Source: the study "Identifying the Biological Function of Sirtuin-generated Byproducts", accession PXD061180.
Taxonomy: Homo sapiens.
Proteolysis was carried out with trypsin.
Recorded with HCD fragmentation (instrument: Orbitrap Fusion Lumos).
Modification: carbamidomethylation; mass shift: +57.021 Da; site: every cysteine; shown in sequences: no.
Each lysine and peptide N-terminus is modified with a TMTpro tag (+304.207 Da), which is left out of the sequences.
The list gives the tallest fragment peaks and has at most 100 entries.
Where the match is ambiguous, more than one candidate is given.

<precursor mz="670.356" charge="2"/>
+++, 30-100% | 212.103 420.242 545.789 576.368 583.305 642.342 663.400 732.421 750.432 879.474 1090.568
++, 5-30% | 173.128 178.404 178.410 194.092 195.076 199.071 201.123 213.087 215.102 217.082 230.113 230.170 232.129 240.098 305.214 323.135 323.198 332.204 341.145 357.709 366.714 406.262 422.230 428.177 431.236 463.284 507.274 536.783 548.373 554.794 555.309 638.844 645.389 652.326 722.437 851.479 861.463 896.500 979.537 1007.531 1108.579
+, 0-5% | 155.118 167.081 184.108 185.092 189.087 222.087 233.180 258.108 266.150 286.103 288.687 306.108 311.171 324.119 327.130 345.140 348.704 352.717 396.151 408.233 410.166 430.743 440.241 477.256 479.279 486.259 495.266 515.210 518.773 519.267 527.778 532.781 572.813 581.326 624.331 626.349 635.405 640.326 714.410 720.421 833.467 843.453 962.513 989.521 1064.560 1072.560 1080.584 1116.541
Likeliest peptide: TGLSSEQTVN
Estimated probability: 99%
Modified residues: only the fixed ones; Theoretical neutral mass: 1338.6952 Da; Matched intensity: 57%; Bond coverage: 8 of 9; From protein: General transcription factor IIF subunit 1 (GTF2F1, P35269); Species: Homo sapiens; Peptide ends: one end was not made by the enzyme; Stretches of unproven order: V9-N10
Labelled peaks: 173.13 [LS-CO internal]; 189.09 [SE-CO internal]; 199.07 [SE-H2O internal]; 201.12 [LS internal]; 212.10 [QT-H2O internal]; 215.10 [y2-NH3]; 217.08 [SE internal]; 230.11 [QT internal]; 232.13 [y2]; 240.10 [EQ-H2O internal]; 258.11 [EQ internal]; 305.21 [intact tag]; 327.13 [SEQ-H2O internal]; 345.14 [SEQ internal]; 406.26 [b1]; 463.28 [b2]; 548.37 [a3]; 576.37 [b3]; 635.41 [a4]; 645.39 [b4-H2O]; 663.40 [b4]; 722.44 [a5]; 732.42 [b5-H2O]; 750.43 [b5]; 851.48 [a6]; 861.46 [b6-H2O]; 879.47 [b6]; 979.54 [a7]; 989.52 [b7-H2O]; 1007.53 [b7]; 1080.58 [a8]; 1090.57 [b8-H2O]; 1108.58 [b8]